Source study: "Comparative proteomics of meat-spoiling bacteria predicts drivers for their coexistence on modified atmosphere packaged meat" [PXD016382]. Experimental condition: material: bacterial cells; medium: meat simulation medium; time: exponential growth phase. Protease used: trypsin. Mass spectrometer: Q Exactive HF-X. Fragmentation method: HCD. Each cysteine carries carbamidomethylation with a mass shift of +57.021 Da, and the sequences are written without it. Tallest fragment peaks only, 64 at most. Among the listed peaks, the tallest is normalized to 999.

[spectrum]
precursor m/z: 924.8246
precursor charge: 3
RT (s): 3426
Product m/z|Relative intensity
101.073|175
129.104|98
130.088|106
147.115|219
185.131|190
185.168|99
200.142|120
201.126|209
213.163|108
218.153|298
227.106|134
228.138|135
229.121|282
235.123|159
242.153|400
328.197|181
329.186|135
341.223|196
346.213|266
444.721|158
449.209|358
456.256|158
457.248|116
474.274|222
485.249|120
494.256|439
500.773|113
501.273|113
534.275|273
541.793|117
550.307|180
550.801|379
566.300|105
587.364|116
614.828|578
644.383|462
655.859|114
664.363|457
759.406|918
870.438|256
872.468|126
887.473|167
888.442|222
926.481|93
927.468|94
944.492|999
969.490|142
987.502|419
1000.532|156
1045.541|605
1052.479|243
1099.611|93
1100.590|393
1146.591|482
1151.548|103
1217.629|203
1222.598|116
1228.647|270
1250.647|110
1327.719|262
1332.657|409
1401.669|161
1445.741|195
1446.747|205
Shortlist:
1. EVPHAPQEVLQVIDATTGQN(+0.98)GLQQAK, probability 99%
Mods: deamidation on N20; Precursor mass error: +15.5 ppm; Share of listed intensity explained: 82%; Backbone bonds with an ion: 20 of 25; Source protein: Signal recognition particle receptor FtsY (ftsY, A0A1D2KXM9); Residues: 234-259
Labelled peaks:
101.073,Imm-Q
129.104,y1-H2O
130.088,y1-NH3
147.115,y1
185.168,internal VL-CO
200.142,y2-H2O
201.126,a2
213.163,internal VL
218.153,y2
228.138,internal QV
229.121,b2
235.123,internal PH
242.153,internal LQ
329.186,y3-NH3
341.223,internal VLQ
346.213,y3
444.721,b8++
457.248,y4-NH3
474.274,y4
485.249,b9-H2O++
494.256,b9++
534.275,b5
541.793,b10-H2O++
550.801,b10++
587.364,y5
614.828,b11++
644.383,y6
664.363,b12++
759.406,y7
870.438,y8-NH3
887.473,y8
888.442,b8
927.468,y9-NH3
944.492,y9
969.490,b9-H2O
987.502,b9
1045.541,y10
1100.590,b10
1146.591,y11
1217.629,y12
1228.647,b11
1327.719,b12
1332.657,y13
1445.741,y14
1446.747,y14 iso1